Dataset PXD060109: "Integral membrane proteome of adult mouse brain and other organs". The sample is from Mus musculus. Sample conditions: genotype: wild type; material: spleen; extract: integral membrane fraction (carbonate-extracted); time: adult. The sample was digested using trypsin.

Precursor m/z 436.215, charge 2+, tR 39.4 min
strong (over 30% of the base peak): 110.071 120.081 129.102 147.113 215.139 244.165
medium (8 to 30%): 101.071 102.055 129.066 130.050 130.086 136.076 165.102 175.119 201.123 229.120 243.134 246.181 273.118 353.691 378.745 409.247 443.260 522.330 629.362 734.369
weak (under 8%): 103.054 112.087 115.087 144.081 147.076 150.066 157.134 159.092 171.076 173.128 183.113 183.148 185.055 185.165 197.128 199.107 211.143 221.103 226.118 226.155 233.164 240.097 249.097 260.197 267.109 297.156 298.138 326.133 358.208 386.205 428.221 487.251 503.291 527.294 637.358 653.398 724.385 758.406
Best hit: M(+15.99)SDIYVK (0.99)
Modifications: oxidation on M1; Monoisotopic mass: 870.4157 Da; Bond coverage: 6 of 6; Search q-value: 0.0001; Precursor neutral mass: 870.415 Da
Annotation: 129.102 [y(1)-H2O]; 130.086 [y(1)-NH3]; 136.076 [imm Y]; 147.113 [y(1)]; 171.076 [b(2)-CH4SO]; 246.181 [y(2)]; 353.691 [y(6)-H2O++]; 409.247 [y(3)]; 522.330 [y(4)]; 637.358 [y(5)]; 724.385 [y(6)]